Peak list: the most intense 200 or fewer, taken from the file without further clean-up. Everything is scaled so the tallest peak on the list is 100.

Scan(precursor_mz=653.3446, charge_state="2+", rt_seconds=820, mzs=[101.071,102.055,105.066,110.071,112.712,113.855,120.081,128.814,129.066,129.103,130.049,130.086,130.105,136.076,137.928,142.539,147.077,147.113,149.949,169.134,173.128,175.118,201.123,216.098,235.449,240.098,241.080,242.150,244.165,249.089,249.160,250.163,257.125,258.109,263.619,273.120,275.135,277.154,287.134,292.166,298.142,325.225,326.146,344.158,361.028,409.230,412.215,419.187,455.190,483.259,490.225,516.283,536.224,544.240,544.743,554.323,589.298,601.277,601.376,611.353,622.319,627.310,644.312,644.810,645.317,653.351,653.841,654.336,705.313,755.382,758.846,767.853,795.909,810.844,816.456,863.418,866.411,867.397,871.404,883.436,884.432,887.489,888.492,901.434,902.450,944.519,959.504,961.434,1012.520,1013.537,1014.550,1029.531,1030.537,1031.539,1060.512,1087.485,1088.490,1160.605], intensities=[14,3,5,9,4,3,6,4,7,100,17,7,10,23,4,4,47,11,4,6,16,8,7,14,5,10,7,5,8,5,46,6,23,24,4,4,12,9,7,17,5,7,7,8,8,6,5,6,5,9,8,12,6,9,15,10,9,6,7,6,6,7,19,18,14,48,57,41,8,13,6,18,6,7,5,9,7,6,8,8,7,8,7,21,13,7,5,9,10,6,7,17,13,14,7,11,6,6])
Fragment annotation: 147.077: y1 +Q, 275.135: y2 +Q, 419.187: y4 +GS, 490.225: y5 +A, 705.313: y7 +SQ, 901.434: y9 +PV, 1029.531: y10 +K, 277.154: b2 +IY, 601.376: b5 +KPV, 816.456: b7 +SQ, 887.489: b8 +A, 944.519: b9 +G, 1031.539: b10 +S, 516.283: b10^2, 129.066: y1-H2O, 130.049: y1-NH3, 257.125: y2-H2O, 258.109: y2-NH3, 344.158: y3-H2O, 883.436: y9-H2O, 1012.520: y10-NH3, 1013.537: b10-H2O, 249.160: a2, 216.098: int. AGS, 273.120: int. GSQ, 287.134: int. SQA, 325.225: int. KPV, 412.215: int. PVSQ, 483.259: int. PVSQA, 101.071: imm Q, 136.076: imm Y, 250.163: a2 M+1, 884.432: y9-H2O M+1, 888.492: b8 M+1, 1030.537: y10 M+1
Likeliest peptide: IYKPVSQAGSQQ
Certainty: 0.99
Modified residues: none; Formula: C57H92N16O19; Explained intensity: 38%; Backbone bonds with an ion: 8 of 11; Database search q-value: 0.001; Taxon: Homo sapiens; Measured neutral mass: 1304.675 Da; Termini: one end was not made by the enzyme

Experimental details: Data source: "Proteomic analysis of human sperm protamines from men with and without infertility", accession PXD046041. Sample species: Homo sapiens. Experimental condition: material: sperm; extract: acid-extracted protamines, gel bands of protamine 1 and 2. Enzymatic digestion was performed using trypsin. The measurements were made on Orbitrap Fusion Lumos.